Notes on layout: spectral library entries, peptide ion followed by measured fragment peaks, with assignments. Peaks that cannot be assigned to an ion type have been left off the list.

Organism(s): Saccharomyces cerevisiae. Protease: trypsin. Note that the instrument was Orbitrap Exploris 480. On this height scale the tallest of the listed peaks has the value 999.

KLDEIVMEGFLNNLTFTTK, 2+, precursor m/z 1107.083
* 102.055 ... 172 [E immonium]
* 120.081 ... 930 [F immonium]
* 129.102 ... 999 [y1-H2O]
* 130.086 ... 158 [y1-NH3]
* 147.113 ... 273 [y1]
* 248.159 ... 116 [y2]
* 349.208 ... 208 [y3]
* 357.213 ... 160 [b3]
* 486.252 ... 133 [b4]
* 597.327 ... 150 [y5]
* 680.387 ... 144 [b6-H2O]
* 698.397 ... 208 [b6]
* 1255.651 ... 262 [y11]
* 1384.707 ... 257 [y12]
Estimated probability: 99%

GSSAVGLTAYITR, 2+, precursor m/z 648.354
* 117.066 ... 51 [a2]
* 136.076 ... 105 [Y immonium]
* 145.061 ... 73 [b2]
* 175.119 ... 253 [y1]
* 214.083 ... 406 [b3-H2O]
* 228.135 ... 89 [int. AVG]
* 232.093 ... 50 [b3]
* 259.142 ... 61 [y2-NH3]
* 275.136 ... 101 [a4]
* 276.168 ... 99 [y2]
* 285.120 ... 666 [b4-H2O]
* 303.131 ... 325 [b4]
* 374.203 ... 98 [a5]
* 384.187 ... 88 [b5-H2O]
* 389.252 ... 72 [y3]
* 402.194 ... 91 [b5]
* 552.315 ... 141 [y4]
* 623.350 ... 217 [y5]
* 724.400 ... 490 [y6]
* 837.489 ... 164 [y7]
* 894.507 ... 999 [y8]
* 993.572 ... 195 [y9]
Estimated probability: 99%